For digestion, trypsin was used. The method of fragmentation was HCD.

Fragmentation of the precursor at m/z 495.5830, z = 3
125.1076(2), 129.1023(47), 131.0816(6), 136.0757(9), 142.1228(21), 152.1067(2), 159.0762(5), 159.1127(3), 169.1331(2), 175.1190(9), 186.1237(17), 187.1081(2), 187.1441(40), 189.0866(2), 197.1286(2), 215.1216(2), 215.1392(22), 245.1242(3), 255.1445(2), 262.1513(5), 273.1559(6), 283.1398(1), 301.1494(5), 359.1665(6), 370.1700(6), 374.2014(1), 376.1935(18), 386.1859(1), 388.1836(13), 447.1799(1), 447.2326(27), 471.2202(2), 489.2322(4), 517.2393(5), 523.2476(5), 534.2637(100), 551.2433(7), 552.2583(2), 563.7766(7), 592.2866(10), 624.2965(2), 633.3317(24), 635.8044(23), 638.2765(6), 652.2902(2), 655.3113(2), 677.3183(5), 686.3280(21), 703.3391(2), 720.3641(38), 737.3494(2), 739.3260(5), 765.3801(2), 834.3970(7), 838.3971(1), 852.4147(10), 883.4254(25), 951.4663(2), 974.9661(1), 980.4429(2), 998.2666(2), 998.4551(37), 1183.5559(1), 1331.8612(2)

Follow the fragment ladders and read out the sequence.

The 3+ precursor ion, m/z 495.5830, has neutral mass 1483.727 Da.

y series read C-terminus first; origin at water plus a proton (19.018):
y1 175.1190: +156.1012 = R
y2 262.1513: +87.0323 = S
y3 376.1935: +114.0422 = N
y4 447.2326: +71.0391 = A
y5 534.2637: +87.0311 = S
y6 633.3317: +99.0680 = V
y7 720.3641: +87.0324 = S
y8 883.4254: +163.0613 = Y
y9 998.4551: +115.0297 = D
MH+ - last y ion: 486.28 = a gap (residues unknown)

b series, reading in from the N-terminus, initial value a proton (1.007):
b2 215.1392: +214.1319 = possibly L/I + T
b(n) 765.3801: +550.2409 = a gap (residues unknown)
b(n) 852.4147: +87.0346 = S

b 215.1392 plus y 998.4551 differs from the neutral mass plus two protons by 272.15 = a gap (residues unknown)

Reading, N- to C-terminus: [214.1319][272.15]DYSVSANSR (unresolved stretches are given as masses).

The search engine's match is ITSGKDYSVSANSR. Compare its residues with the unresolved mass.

214.1319 = IT (calculated 214.132)
272.15 = SGK (calculated 272.148)
Its calculated mass is 1483.727 Da, and the precursor gives 1483.727.

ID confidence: 0.99
Assignments:
ion	m/z
int(SA-CO)	131.08
Y immonium	136.08
int(SA)	159.08
int(SV-CO)	159.11
y1	175.12
int(GK)	186.12
int(SV)	187.11
a2	187.14
int(TS)	189.09
b2-H2O	197.13
b2	215.14
y2-NH3	245.12
int(SGK-H2O)	255.14
y2	262.15
int(SGK)	273.16
int(GKD)	301.15
y3-NH3	359.17
int(TSGK)	374.20
y3	376.19
int(SGKD)	388.18
y4	447.23
y5-NH3	517.24
y5	534.26
y10²⁺	563.78
y11²⁺	592.29
y6	633.33
y12²⁺	635.80
y13-H2O²⁺	677.32
y13²⁺	686.33
y7-NH3	703.34
y7	720.36
b7	765.38
b8-H2O	834.40
b8	852.41
y8	883.43
y9-H2O	980.44
y9	998.46